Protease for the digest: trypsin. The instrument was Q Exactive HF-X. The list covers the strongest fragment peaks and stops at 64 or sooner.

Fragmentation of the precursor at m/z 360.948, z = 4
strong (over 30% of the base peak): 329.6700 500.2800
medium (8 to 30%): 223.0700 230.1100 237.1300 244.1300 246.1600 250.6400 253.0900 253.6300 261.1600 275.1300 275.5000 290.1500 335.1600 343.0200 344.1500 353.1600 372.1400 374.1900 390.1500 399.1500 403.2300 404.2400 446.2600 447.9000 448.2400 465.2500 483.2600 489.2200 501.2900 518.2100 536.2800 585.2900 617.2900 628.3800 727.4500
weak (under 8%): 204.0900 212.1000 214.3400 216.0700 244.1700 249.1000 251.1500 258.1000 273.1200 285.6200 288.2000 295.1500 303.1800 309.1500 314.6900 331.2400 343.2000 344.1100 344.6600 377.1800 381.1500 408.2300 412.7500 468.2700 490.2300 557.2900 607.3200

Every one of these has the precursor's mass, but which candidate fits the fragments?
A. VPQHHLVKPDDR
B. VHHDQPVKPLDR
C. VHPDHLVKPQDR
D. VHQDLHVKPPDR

The answer is VHHDQPVKPLDR, option B.

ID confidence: 0.99
Fragment ions:
mz,ion
290.1500,y2
403.2300,y3
500.2800,y4
250.6400,y4^2
628.3800,y5
314.6900,y5^2
727.4500,y6
412.7500,y7^2
275.5000,y7^3
447.9000,y11^3
237.1300,b2
374.1900,b3
489.2200,b4
617.2900,b5
273.1200,y2-NH3
483.2600,y4-NH3
404.2400,y7-NH3^2
468.2700,y8-NH3^2
381.1500,internal HDQ
390.1500,internal HHD
518.2100,internal HHDQ